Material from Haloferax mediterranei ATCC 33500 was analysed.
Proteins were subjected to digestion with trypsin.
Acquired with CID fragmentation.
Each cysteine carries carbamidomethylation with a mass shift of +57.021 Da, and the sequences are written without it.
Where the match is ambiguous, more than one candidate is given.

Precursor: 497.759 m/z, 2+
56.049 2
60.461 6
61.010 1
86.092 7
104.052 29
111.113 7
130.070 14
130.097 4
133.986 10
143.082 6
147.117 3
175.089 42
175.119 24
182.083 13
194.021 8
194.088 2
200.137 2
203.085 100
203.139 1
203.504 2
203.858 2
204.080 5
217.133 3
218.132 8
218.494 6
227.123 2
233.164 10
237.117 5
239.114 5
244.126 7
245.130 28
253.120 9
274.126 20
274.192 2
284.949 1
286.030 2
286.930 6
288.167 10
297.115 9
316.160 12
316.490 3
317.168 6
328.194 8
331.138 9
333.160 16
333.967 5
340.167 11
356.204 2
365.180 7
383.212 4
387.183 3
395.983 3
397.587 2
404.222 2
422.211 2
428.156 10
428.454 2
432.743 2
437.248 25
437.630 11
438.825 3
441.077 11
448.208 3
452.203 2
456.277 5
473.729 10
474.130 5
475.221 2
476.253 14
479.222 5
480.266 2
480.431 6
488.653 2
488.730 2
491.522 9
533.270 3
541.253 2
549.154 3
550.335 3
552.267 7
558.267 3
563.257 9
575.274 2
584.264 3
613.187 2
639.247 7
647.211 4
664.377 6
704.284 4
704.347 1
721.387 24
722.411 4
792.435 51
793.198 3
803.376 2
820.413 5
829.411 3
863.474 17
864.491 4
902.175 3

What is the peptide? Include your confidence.
- MAAGNIYVR - 99%

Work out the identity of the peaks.
104.052 → M immonium
143.082 → int AA
175.089 → a2
175.119 → y1
203.085 → b2
274.126 → b3
274.192 → y2
331.138 → b4
428.156 → b5-NH3
437.248 → y3
541.253 → b6-NH3
550.335 → y4
558.267 → b6
664.377 → y5
721.387 → y6
792.435 → y7
803.376 → b8-NH3
820.413 → b8
863.474 → y8

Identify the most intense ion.
m/z 203.085 is due to b2, that is, the first 2 residues (MA), charge 1+.

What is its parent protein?
NH(3)-dependent NAD(+) synthetase (nadE, I3R5Z8), residues 124 to 132.

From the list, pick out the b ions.
b2, b3, b4, b6 and b8.

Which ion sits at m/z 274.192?
Peak m/z 274.192 -> y2: the last 2 residues (VR), charge 1+.